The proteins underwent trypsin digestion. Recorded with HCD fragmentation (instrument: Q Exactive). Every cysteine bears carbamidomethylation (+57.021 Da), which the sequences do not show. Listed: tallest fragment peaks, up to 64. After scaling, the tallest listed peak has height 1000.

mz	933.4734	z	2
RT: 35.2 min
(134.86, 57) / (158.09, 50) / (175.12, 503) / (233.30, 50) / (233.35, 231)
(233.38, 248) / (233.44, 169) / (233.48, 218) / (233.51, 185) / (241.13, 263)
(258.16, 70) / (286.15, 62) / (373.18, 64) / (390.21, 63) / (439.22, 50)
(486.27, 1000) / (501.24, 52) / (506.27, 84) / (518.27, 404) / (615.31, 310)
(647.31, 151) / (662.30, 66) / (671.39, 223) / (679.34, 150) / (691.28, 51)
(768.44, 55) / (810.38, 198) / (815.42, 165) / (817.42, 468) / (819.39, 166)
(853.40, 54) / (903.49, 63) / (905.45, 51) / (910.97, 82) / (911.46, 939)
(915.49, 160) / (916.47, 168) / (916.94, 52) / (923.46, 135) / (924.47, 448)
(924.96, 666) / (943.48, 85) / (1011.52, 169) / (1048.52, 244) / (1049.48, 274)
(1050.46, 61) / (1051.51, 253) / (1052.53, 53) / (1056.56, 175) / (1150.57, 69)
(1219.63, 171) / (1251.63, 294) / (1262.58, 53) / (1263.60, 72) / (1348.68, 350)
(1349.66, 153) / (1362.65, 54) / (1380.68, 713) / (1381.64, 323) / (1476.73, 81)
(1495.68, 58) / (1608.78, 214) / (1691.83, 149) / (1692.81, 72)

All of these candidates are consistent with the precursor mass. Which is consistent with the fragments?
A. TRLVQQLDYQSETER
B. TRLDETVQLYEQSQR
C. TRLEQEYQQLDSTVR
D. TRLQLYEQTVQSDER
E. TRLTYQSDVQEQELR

B, that is, TRLDETVQLYEQSQR. b and y ions matched to peaks: 5 for A, 22 for B, 6 for C, 5 for D and 5 for E.

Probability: 99%
What each peak is:
- y1, 175.12
- y3, 390.21
- y4, 518.27
- y5, 647.31
- y6, 810.38
- y7, 923.46
- y8, 1051.51
- y9, 1150.57
- y10, 1251.63
- y11, 1380.68
- y12, 1495.68
- y13, 1608.78
- b2, 258.16
- b4, 486.27
- b5, 615.31
- b7, 815.42
- b8, 943.48
- b9, 1056.56
- b10, 1219.63
- b11, 1348.68
- b12, 1476.73
- b14, 1691.83
- y1-NH3, 158.09
- y2-NH3, 286.15
- y3-NH3, 373.18
- y4-NH3, 501.24
- y7-H2O, 905.45
- y11-H2O, 1362.65
- b2-NH3, 241.13
- a8, 915.49
- precursor-H2O^2, 924.47
- precursor-NH3^2, 924.96